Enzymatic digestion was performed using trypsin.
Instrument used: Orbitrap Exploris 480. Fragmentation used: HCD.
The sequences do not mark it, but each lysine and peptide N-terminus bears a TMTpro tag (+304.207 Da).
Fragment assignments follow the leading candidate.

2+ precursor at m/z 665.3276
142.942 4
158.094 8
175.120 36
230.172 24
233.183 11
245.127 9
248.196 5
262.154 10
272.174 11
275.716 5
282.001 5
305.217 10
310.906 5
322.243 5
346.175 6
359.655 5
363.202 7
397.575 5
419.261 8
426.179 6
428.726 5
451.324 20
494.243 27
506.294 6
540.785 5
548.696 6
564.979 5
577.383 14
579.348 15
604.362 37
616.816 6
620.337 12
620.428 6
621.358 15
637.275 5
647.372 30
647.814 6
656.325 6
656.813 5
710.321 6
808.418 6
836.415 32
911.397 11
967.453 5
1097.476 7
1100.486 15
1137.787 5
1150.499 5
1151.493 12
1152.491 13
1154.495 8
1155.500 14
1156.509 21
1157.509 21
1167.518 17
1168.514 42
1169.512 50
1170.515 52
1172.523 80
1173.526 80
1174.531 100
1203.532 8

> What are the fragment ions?
175.120 (y1); 262.154 (y2); 363.202 (y3); 494.243 (y4); 710.321 (y6); 911.397 (y8); 419.261 (b1); 506.294 (b2); 620.337 (b3); 836.415 (b5); 967.453 (b6); 158.094 (y1-NH3); 245.127 (y2-NH3); 346.175 (y3-NH3); 808.418 (a5); 656.325 (prec-H2O(2+)); 656.813 (prec-NH3(2+)); 305.217 (intact tag)

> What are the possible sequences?
#1 NSNSEMTSR (0.99)

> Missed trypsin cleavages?
No.